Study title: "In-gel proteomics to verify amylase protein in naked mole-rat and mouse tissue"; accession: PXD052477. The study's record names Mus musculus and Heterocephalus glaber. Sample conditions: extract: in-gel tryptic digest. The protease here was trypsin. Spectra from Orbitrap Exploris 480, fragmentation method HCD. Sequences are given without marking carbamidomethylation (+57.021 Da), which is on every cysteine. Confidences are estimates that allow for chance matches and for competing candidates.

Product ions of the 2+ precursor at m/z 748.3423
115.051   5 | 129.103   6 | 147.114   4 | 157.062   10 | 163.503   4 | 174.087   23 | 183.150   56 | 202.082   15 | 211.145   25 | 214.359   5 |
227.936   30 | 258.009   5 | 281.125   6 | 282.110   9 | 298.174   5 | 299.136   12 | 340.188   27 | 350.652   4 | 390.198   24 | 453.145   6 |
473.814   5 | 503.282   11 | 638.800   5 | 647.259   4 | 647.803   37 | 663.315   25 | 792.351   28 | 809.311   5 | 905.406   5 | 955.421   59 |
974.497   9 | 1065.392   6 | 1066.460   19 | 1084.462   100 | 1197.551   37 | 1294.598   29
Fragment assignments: 147.114 (y1), 390.198 (y3), 503.282 (y4), 663.315 (y5), 792.351 (y6), 955.421 (y7), 1084.462 (y8), 1197.551 (y9), 1294.598 (y10), 647.803 (y10++), 202.082 (b2), 299.136 (b3), 129.103 (y1-H2O), 1066.460 (y8-H2O), 638.800 (y10-H2O++), 281.125 (b3-H2O), 282.110 (b3-NH3), 174.087 (a2), 183.150 (int. PI-CO), 211.145 (int. PI), 340.188 (int. PIE), 453.145 (int. YEC)
Ranking:
1. NSPIEYECINEK, 99%
Modifications: only the fixed ones
Chemical formula: C63H98N16O24S
Precursor mass error: +2.7 ppm
Intensity explained: 85%
Backbone bonds with an ion: 9 of 11
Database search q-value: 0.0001
Precursor neutral mass: 1494.670 Da